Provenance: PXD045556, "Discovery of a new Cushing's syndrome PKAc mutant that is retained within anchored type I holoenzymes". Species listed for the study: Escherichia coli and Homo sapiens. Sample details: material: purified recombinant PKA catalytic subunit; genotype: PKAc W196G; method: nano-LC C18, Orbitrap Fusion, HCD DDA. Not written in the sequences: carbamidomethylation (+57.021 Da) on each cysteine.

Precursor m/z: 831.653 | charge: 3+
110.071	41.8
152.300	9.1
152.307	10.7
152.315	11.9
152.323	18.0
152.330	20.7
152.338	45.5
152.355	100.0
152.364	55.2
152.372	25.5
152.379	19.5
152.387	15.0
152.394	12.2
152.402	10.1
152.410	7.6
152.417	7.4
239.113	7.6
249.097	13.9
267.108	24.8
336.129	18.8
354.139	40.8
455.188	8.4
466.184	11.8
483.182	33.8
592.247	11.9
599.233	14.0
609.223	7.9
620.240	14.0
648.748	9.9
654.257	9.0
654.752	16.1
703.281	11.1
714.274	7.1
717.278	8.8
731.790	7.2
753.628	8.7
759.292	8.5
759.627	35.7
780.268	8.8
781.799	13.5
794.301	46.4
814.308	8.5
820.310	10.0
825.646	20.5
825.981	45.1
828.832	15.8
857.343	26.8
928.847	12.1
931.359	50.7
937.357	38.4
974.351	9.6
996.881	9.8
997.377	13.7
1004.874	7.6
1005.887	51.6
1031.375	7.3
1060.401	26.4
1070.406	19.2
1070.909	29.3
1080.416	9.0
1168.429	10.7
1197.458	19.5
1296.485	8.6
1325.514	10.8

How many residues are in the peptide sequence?
Peptide length = 21 residues.

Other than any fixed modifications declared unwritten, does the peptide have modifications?
No modification to report.

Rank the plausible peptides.
SEHEHCGHGHQHEHGQCCGGR [99%]

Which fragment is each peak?
m/z 609.223: y5
m/z 794.301: y7
m/z 931.359: y8
m/z 466.184: y8^2
m/z 1060.401: y9
m/z 1197.458: y10
m/z 599.233: y10^2
m/z 1325.514: y11
m/z 731.790: y12^2
m/z 828.832: y14^2
m/z 857.343: y15^2
m/z 937.357: y16^2
m/z 1005.887: y17^2
m/z 1070.406: y18^2
m/z 759.627: y19^3
m/z 354.139: b3
m/z 483.182: b4
m/z 620.240: b5
m/z 780.268: b6
m/z 974.351: b8
m/z 1031.375: b9
m/z 1168.429: b10
m/z 1296.485: b11
m/z 648.748: b11^2
m/z 717.278: b12^2
m/z 781.799: b13^2
m/z 654.257: y11-H2O^2
m/z 654.752: y11-NH3^2
m/z 928.847: y16-NH3^2
m/z 996.881: y17-H2O^2
m/z 997.377: y17-NH3^2
m/z 336.129: b3-H2O
m/z 455.188: a4
m/z 592.247: a5
m/z 825.646: p-H2O^3
m/z 825.981: p-NH3^3
m/z 239.113: EH-CO internal
m/z 249.097: EH-H2O internal
m/z 267.108: EH internal
m/z 110.071: imm H
m/z 1070.909: y18^2+i